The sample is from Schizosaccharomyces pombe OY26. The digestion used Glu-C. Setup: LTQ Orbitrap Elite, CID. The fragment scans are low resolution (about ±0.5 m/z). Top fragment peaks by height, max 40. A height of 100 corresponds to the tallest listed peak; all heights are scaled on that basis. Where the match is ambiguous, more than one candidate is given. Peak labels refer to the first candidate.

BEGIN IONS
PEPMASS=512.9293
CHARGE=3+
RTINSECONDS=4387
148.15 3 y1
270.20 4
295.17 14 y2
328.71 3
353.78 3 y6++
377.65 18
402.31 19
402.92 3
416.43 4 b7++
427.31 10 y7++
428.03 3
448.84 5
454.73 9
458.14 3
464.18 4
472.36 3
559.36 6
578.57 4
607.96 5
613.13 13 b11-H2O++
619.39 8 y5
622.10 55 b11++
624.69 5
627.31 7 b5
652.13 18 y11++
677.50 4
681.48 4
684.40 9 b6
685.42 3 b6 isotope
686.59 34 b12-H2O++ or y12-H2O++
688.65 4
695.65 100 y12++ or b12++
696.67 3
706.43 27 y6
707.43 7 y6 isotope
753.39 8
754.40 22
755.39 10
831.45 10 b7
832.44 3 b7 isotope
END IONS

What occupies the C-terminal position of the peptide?
E = glutamate.

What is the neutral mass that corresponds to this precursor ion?
Mass (neutral) 1535.766 Da, computed as (m/z − 1.00728) × 3.

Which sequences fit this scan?
#1 FSKTYGFSKPVFE (99%)

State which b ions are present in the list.
b5, b6, b7 and b11.

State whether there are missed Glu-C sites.
The peptide contains none.